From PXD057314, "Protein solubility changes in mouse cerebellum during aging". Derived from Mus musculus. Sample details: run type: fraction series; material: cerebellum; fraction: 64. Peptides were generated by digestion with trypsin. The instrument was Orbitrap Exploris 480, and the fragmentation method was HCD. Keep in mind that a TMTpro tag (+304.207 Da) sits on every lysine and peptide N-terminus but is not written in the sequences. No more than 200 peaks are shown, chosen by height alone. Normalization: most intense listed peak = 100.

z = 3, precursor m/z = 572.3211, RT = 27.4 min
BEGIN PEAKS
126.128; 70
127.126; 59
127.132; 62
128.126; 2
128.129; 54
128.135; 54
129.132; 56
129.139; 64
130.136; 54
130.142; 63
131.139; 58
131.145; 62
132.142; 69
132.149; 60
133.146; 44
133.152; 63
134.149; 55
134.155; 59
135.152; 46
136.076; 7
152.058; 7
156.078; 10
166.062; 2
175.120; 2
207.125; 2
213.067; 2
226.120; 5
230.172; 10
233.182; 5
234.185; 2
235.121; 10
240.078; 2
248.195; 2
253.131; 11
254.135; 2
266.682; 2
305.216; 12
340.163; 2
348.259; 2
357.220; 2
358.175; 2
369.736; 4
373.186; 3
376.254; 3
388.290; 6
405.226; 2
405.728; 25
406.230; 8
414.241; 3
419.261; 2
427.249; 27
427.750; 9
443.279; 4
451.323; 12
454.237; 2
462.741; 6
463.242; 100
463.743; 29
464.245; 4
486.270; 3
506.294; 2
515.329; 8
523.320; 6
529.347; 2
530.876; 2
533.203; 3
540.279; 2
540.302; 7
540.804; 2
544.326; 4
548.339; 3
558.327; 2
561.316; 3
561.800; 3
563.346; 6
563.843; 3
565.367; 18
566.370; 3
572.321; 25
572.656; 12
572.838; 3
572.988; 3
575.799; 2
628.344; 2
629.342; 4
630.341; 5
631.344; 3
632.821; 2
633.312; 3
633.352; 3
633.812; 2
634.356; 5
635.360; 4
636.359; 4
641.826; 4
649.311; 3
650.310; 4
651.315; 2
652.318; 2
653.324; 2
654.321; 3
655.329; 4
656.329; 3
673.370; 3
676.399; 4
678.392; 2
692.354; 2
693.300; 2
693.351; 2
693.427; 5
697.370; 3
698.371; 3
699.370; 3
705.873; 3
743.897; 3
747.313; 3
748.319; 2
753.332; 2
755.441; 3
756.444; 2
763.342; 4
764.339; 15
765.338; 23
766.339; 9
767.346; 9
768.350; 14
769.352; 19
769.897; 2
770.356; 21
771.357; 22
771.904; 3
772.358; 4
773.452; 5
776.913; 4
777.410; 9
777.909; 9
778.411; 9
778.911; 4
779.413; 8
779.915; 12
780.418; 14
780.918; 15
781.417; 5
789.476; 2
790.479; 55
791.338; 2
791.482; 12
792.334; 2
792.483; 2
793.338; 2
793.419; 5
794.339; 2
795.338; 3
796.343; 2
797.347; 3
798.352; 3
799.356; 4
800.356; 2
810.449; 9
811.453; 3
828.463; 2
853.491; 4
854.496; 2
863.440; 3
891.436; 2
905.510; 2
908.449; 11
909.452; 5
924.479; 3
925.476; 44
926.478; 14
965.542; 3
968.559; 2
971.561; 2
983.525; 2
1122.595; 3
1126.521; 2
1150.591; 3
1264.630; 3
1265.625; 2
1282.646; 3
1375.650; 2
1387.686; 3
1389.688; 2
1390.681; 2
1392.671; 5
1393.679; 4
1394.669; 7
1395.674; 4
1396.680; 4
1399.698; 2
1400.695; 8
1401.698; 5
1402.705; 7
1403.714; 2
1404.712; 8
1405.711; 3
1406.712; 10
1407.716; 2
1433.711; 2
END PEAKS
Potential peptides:
  ARYDDPQNK 0.99
PTMs: only the fixed ones
Molecular formula: C62[13C]14H121N17[15N]4O23
Share of listed intensity explained: 70%
Bond coverage: 7 of 8
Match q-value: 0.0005
Source protein: Ankyrin repeat domain 34A (Ankrd34a, B2RW11)
Observed mass: 1713.941 Da
What each peak is: 126.128 reporter ion, 127.126 reporter ion, 127.132 reporter ion, 128.126 reporter ion, 128.129 reporter ion, 128.135 reporter ion, 129.132 reporter ion, 129.139 reporter ion, 130.136 reporter ion, 130.142 reporter ion, 131.139 reporter ion, 131.145 reporter ion, 132.142 reporter ion, 132.149 reporter ion, 133.146 reporter ion, 133.152 reporter ion, 134.149 reporter ion, 134.155 reporter ion, 135.152 reporter ion, 136.076 imm Y, 226.120 internal PQ, 266.682 b2^2, 305.216 whole tag, 340.163 internal PQN, 348.259 a1, 376.254 b1, 405.728 b4^2, 406.230 b4^2 13C, 451.323 y1, 454.237 b5-H2O^2, 463.242 b5^2, 463.743 b5^2 13C, 464.245 b5^2 13C2, 515.329 b2-NH3, 548.339 y2-NH3, 565.367 y2, 566.370 y2 13C, 572.321 parent^3, 572.656 parent^3 13C, 572.988 parent^3 13C2, 575.799 b7^2, 632.821 b8^2, 676.399 y3-NH3, 678.392 b3-NH3, 693.427 y3, 773.452 y4-NH3, 790.479 y4, 791.482 y4 13C, 792.483 y4 13C2, 793.419 b4-NH3, 810.449 b4, 811.453 b4 13C, 905.510 y5, 908.449 b5-NH3, 909.452 b5-NH3 13C, 925.476 b5, 926.478 b5 13C, 1122.595 a7, 1150.591 b7, 1264.630 b8, 1265.625 b8 13C